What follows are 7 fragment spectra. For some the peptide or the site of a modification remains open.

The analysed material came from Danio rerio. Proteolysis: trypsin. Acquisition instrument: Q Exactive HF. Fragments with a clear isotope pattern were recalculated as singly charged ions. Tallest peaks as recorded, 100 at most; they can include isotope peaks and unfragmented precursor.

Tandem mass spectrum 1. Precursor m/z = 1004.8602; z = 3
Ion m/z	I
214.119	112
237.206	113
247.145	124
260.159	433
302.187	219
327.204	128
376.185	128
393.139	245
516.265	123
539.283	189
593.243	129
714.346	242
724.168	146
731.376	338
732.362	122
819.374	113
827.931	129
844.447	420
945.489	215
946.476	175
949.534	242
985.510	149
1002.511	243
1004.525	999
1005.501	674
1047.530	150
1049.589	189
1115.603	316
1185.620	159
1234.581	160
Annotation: 260.159 y2 | 247.145 b2 | 376.185 b3 | 731.376 b6 | 844.447 b7 | 945.489 b8 | 1002.511 b9 | 1115.603 b10 | 714.346 b6-NH3 | 985.510 b9-NH3 | 1185.620 b11-NH3 | 214.119 internal VN | 393.139 internal YND
Best hit: VFELNQITGLSIYNDVTLSTVNVETLQ isolated at M+2 [probable]

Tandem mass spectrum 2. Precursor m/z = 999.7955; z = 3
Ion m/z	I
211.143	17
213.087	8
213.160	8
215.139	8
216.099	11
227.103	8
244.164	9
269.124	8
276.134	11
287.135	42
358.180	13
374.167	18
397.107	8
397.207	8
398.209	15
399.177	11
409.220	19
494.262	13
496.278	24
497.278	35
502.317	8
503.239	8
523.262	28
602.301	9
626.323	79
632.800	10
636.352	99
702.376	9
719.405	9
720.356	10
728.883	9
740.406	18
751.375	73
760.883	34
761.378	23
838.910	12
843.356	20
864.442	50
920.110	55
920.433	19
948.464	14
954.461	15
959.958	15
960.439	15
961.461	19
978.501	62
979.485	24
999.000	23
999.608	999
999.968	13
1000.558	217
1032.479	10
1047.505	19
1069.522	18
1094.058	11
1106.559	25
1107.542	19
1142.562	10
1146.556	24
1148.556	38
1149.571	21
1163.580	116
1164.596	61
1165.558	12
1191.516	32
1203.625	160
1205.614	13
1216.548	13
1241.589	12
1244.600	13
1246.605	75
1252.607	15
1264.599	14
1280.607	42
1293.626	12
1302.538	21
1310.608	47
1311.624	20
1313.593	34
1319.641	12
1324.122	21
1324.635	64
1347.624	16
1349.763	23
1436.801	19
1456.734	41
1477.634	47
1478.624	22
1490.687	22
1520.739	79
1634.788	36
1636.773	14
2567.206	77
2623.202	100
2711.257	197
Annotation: 409.220 y3 | 523.262 y4 | 1520.739 y13 | 1634.788 y14 | 959.958 y16++ | 2567.206 y22 | 2711.257 y24 | 287.135 b3 | 374.167 b4 | 1477.634 b14 | 1456.734 y13-CH4SO | 269.124 b3-H2O | 843.356 b9-H2O | 399.177 internal HFN | 503.239 internal AFHF
Best hit: TGQSGSDDIAFHFNPQM(+15.99)GQ(-17.03)KVVMNSFR [unlikely]; alternatively TGQSGSDDIAFHFNPQMGQ(-17.03)KVVM(+15.99)NSFR [unlikely]; alternatively TGQSGSDDIAFHFNPQ(-17.03)MGQKVVM(+15.99)NSFR [unlikely]

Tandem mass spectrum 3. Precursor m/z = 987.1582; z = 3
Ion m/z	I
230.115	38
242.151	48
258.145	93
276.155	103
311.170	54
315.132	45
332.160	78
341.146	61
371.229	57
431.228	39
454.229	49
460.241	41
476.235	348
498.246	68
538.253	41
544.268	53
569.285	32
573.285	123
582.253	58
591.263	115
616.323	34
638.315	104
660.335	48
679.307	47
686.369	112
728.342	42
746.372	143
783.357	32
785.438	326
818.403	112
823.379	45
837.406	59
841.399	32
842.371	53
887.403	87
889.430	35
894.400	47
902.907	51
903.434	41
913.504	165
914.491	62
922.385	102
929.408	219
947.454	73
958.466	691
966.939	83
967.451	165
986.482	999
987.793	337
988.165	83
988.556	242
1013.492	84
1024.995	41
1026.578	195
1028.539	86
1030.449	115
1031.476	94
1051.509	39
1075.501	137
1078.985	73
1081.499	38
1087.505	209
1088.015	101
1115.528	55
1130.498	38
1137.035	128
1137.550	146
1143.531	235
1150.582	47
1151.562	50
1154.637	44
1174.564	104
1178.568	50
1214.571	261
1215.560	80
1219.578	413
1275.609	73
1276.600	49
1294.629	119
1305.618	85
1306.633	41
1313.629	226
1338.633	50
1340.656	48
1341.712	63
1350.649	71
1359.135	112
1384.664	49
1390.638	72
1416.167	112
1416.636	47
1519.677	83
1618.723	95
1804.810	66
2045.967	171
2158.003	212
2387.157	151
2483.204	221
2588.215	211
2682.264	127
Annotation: 276.155 y2 | 476.235 y4 | 591.263 y5 | 818.403 y7 | 947.454 y8 | 1075.501 y9 | 538.253 y9++ | 1174.564 y10 | 1275.609 y11 | 638.315 y11++ | 1390.638 y12 | 1519.677 y13 | 1618.723 y14 | 1804.810 y16 | 902.907 y16++ | 966.939 y17++ | 2045.967 y18 | 1087.505 y19++ | 1137.035 y20++ | 2588.215 y23 | 1294.629 y23++ | 1359.135 y24++ | 371.229 b3 | 573.285 b5 | 686.369 b6 | 785.438 b7 | 913.504 b8 | 1026.578 b9 | 1154.637 b10 | 2483.204 b22 | 258.145 y2-H2O | 894.400 y16-NH3++ | 1078.985 y19-NH3++ | 242.151 internal QI | 1088.015 y19++ isotope
Best hit: KLESDLVQIQGEVEDTVQEARN(+0.98)AEEK isolated at M+1 [probable]

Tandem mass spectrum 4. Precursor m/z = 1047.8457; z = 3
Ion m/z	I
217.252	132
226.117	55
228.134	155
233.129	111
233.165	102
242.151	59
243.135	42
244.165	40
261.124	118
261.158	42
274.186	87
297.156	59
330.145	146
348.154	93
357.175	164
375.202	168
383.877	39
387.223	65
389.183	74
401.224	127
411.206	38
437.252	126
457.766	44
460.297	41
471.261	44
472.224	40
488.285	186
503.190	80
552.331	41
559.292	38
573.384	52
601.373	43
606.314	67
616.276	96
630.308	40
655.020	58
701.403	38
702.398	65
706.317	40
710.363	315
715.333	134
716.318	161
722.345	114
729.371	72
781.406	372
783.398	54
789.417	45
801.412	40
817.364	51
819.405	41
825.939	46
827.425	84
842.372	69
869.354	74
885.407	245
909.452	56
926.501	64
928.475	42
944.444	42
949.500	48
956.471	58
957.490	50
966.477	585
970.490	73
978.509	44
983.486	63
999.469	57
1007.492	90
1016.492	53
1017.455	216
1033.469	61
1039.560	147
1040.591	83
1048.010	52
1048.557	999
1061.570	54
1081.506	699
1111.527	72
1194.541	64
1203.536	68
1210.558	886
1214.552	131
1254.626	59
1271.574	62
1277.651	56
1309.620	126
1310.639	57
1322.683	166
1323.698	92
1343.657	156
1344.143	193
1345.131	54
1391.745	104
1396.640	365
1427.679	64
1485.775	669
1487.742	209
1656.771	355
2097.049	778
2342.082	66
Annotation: 274.186 y2 | 437.252 y3 | 710.363 y5 | 781.406 y6 | 909.452 y7 | 966.477 y8 | 1081.506 y9 | 1210.558 y10 | 1309.620 y11 | 1396.640 y12 | 1656.771 y14 | 261.158 b2 | 375.202 b3 | 488.285 b4 | 601.373 b5 | 1322.683 b12 | 1485.775 b13 | 471.261 b4-NH3 | 783.398 b14-NH3++ | 957.490 b17-H2O++ | 233.165 a2 | 228.134 internal NL | 233.129 internal YP-CO | 261.124 internal YP | 330.145 internal PYS-H2O | 348.154 internal PYS | 1323.698 b12 isotope
Best hit: IFNLLPVHSVSDYPYSVEDGQAC(+57.02)LYVR [confident]
Error: -4.0 ppm

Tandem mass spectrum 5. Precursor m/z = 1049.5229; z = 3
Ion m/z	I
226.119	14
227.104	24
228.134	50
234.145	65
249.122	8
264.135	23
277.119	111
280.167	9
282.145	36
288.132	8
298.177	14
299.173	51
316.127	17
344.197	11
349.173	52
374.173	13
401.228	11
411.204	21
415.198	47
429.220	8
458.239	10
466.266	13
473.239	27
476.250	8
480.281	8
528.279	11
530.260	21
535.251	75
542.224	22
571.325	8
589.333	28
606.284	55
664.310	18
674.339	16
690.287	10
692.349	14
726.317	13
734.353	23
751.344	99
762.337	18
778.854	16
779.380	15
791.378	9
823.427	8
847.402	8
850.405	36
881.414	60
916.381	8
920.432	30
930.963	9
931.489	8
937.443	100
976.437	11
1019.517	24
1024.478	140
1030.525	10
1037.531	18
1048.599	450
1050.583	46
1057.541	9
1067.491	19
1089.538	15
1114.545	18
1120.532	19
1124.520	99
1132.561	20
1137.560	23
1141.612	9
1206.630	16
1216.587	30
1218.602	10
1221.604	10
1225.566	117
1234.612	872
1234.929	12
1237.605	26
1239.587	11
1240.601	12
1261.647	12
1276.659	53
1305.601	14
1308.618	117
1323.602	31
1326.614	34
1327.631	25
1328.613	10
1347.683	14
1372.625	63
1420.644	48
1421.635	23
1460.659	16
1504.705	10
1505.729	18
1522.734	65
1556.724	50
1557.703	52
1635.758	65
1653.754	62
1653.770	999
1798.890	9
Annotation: 664.310 y6 | 751.344 y7 | 850.405 y8 | 937.443 y9 | 1024.478 y10 | 1137.560 y11 | 1234.612 y12 | 1347.683 y13 | 674.339 y13++ | 476.250 b5 | 589.333 b6 | 823.427 b8 | 1037.531 b10 | 1239.587 b12 | 1326.614 b13 | 1522.734 b15 | 920.432 y9-NH3 | 1120.532 y11-NH3 | 1216.587 y12-H2O | 458.239 b5-H2O | 571.325 b6-H2O | 1019.517 b10-H2O | 1308.618 b13-H2O | 1504.705 b15-H2O | 280.167 internal PLS-H2O | 298.177 internal PLS | 344.197 internal PVF | 473.239 internal PVFE | 1240.601 b12 isotope
Best hit: FAGSLLSFDVSDSPVFEIPLSSVSQC(+57.02)ATGK isolated at M+1 [probable]

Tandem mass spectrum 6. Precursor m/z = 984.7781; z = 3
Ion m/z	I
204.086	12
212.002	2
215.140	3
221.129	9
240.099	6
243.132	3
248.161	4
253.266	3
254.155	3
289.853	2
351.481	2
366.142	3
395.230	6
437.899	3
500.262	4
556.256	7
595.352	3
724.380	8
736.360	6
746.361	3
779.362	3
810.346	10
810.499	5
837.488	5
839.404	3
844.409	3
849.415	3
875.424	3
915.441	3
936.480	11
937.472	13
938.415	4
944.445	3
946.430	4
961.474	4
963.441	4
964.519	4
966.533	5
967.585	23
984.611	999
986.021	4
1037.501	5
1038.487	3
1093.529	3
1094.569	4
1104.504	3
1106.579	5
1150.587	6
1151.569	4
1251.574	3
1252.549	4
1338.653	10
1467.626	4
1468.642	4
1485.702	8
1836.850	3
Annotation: 248.161 y2 | 395.230 y3 | 595.352 y5 | 724.380 y6 | 837.488 y7 | 966.533 y8 | 1094.569 y9 | 1338.653 y11 | 1485.702 y12 | 875.424 b7 | 1467.626 b13 | 221.129 a2
Best hit: TFFNLHDTN(+0.98)GDGFFDEQELESLFTK [likely]; alternatively TFFN(+0.98)LHDTNGDGFFDEQELESLFTK [unlikely]

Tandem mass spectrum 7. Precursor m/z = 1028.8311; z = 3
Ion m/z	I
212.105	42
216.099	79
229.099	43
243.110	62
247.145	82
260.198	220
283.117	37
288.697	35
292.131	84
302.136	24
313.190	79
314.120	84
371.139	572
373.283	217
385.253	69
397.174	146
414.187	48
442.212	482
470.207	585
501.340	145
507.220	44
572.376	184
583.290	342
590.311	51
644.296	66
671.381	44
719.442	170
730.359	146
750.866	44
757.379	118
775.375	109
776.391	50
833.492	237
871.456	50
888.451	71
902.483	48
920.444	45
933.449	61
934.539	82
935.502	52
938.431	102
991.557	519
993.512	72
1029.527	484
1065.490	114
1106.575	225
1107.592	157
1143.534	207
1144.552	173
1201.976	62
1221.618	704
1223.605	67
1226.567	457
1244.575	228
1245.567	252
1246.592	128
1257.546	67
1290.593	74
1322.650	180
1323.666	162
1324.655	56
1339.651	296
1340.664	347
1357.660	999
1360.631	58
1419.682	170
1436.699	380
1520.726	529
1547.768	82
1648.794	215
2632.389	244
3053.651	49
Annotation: 260.198 y2 | 373.283 y3 | 501.340 y4 | 572.376 y5 | 719.442 y6 | 833.492 y7 | 934.539 y8 | 991.557 y9 | 1106.575 y10 | 1221.618 y11 | 1322.650 y12 | 1436.699 y13 | 314.120 b3 | 371.139 b4 | 470.207 b5 | 583.290 b6 | 730.359 b7 | 1143.534 b10 | 1244.575 b11 | 1357.660 b12 | 1520.726 b13 | 1648.794 b14 | 1419.682 y13-NH3 | 1226.567 b11-H2O | 1339.651 b12-H2O | 229.099 a2 | 442.212 a5 | 216.099 internal NT | 243.110 internal QN | 292.131 internal YQ | 313.190 internal AQL | 507.220 internal YQNT | 1340.664 b12-H2O isotope
Best hit: C(+39.99)IGGVIFFHETLYQNTDDGTNFAQLIK [likely]